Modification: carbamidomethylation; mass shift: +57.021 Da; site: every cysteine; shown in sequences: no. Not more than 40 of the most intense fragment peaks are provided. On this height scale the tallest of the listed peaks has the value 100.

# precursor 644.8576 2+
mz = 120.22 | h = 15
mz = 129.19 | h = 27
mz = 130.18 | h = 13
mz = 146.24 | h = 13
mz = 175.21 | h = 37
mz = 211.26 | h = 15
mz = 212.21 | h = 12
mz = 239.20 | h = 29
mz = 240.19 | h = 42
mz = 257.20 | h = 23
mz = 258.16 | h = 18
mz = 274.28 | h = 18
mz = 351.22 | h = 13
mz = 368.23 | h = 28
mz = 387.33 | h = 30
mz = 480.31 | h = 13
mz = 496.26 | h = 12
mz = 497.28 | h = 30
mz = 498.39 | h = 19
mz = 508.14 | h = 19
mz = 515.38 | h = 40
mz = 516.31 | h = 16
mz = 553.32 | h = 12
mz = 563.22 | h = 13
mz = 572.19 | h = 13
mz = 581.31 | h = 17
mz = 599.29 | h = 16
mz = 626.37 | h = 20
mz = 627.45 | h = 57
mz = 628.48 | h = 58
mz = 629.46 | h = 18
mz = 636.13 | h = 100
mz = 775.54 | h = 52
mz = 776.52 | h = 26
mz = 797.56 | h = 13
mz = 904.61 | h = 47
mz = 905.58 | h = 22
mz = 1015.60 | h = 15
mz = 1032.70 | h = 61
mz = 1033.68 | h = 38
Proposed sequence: QQQEFLQLVR
Match probability: 0.99
PTMs: none
Explained intensity: 70%
Backbone bonds with an ion: 8 of 9
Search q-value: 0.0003
From protein: Uncharacterized protein (Tb08.5H5.720, Q57UI2)
Residues: 1877-1886
Taxon: Trypanosoma brucei
Measured neutral mass: 1287.701 Da
Order not fixed by the main ion series: none
Labelled peaks: 120.22 [Imm-F], 175.21 [y1], 239.20 [b2-H2O], 240.19 [b2-NH3], 257.20 [b2], 274.28 [y2], 368.23 [b3-NH3], 387.33 [y3], 496.26 [b4-H2O], 497.28 [b4-NH3], 515.38 [y4], 516.31 [y4 iso1], 628.48 [y5], 629.46 [y5 iso1], 636.13 [p-H2O²⁺], 775.54 [y6], 776.52 [y6 iso1], 904.61 [y7], 905.58 [y7 iso1], 1015.60 [b8], 1032.70 [y8], 1033.68 [y8 iso1]

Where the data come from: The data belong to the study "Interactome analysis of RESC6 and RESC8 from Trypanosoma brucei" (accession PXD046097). The origin of the sample is Trypanosoma brucei. Recorded for this sample: strain: procyclic form 29-13; material: mitochondrial extract; extract: streptavidin pulldown of biotinylated proteins; genotype: RESC8-TurboID, RESC14 RNAi. The sample was digested using trypsin. Acquisition: HCD on Orbitrap Fusion Lumos. The fragment scans are low resolution (about ±0.5 m/z).